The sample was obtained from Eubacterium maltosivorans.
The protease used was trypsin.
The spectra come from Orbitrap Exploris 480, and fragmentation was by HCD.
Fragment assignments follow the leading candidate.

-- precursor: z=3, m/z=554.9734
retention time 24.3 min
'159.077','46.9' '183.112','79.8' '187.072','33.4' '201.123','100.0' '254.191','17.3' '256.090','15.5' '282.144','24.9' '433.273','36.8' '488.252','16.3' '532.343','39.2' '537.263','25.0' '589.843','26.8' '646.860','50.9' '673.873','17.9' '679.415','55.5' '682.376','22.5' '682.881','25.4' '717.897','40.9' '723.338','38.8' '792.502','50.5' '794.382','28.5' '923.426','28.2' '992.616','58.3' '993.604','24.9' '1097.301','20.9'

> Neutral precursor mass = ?
Subtract 1.00728 from the m/z and multiply the result by 3: 1661.898 Da.

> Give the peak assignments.
y4 = 433.273; y5 +V = 532.343; y6 +F = 679.415; y7 +L = 792.502; y9 +SI = 992.616; y11^2 +GE = 589.843; y12^2 +N = 646.860; y13^2 +A = 682.376; y14^2 +A = 717.897; y13-NH3^2 = 673.873; b3-H2O = 282.144; a2 = 201.123; int. GT = 159.077; int. GE = 187.072; y13^2 13C = 682.881

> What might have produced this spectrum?
EVAANGESILFVGTKK
Posterior probability: 0.99

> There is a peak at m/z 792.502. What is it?
The peak at m/z 792.502 comes from y7, that is, the last 7 residues (LFVGTKK), charge 1+.